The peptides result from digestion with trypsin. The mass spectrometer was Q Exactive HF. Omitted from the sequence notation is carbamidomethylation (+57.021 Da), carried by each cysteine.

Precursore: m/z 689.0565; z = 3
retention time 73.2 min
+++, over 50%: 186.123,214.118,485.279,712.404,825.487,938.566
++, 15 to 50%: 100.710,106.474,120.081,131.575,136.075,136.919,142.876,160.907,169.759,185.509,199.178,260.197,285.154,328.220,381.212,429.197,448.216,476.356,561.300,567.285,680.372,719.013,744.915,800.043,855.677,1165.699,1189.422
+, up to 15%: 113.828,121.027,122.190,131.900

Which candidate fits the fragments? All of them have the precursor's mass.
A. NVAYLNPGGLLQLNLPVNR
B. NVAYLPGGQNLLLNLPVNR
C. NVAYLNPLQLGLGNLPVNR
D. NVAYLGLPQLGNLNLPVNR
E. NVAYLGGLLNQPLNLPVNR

Answer: B, NVAYLPGGQNLLLNLPVNR. Ion types: b and y; matched: 7 for A, 9 for B, 6 for C, 7 for D and 7 for E.

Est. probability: 0.99
Peak assignments: 136.075: immonium Y, 186.123: a2, 214.118: b2, 285.154: b3, 448.216: b4, 485.279: y4, 561.300: b5, 567.285: int(PGGQNL), 712.404: y6, 825.487: y7, 938.566: y8, 1165.699: y10